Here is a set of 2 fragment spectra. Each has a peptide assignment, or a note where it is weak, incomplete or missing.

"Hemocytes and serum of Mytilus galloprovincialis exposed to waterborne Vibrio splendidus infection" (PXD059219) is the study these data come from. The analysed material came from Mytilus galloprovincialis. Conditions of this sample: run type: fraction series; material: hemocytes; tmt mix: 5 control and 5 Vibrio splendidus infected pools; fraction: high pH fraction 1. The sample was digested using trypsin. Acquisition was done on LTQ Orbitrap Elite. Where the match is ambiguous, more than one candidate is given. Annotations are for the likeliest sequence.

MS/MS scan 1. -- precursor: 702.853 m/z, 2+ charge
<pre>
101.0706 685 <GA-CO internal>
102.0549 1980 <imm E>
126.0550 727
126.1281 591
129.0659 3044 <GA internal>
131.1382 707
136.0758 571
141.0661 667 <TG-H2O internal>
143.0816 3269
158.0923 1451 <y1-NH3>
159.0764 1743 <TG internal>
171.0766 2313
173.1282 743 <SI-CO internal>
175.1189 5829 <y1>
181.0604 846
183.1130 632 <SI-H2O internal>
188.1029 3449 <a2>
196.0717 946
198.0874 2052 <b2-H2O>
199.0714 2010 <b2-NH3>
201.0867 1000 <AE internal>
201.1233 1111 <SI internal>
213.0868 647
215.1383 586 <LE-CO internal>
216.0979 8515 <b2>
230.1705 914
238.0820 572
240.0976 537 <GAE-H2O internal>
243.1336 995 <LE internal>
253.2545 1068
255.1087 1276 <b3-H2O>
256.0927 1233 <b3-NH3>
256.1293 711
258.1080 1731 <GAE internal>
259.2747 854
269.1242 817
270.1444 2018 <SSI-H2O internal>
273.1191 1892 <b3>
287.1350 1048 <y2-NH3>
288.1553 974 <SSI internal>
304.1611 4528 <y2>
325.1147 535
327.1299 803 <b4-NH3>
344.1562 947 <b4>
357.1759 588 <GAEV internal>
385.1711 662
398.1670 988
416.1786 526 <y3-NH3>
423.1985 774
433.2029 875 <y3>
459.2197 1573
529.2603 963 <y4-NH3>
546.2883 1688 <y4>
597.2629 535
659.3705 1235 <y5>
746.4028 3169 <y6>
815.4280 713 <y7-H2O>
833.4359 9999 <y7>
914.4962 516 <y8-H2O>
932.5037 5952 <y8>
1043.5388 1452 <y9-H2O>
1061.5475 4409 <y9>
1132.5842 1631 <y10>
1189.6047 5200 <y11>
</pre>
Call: NTGAEVSSILEER
Match probability: 99%
Other contenders: none in contention
Mods: none
Explained intensity: 82%
Bond coverage: 11 of 12
Source protein: ATP synthase subunit alpha (MGAL_10B056553, A0A8B6CRC1)
Order not shown by the fragments: N1-T2

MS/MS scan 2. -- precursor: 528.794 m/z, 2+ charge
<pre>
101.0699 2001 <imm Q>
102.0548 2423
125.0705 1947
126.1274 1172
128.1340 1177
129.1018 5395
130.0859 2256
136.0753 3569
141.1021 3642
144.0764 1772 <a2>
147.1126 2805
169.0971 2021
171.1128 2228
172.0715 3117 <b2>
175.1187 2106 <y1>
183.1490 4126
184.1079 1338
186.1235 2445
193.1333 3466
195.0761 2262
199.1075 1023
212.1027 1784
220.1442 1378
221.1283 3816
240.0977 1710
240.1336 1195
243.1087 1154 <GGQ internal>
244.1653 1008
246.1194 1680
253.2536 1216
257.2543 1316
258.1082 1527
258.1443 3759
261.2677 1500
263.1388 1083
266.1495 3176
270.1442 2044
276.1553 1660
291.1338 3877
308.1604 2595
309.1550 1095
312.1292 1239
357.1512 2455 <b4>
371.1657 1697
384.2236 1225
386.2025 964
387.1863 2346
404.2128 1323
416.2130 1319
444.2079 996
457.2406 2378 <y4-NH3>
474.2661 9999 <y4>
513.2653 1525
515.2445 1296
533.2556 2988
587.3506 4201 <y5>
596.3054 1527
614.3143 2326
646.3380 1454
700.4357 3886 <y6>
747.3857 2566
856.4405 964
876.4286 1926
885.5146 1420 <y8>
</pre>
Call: [+57.0215]-GGGQIIPTTR
Match probability: 65%
Other contenders: none in contention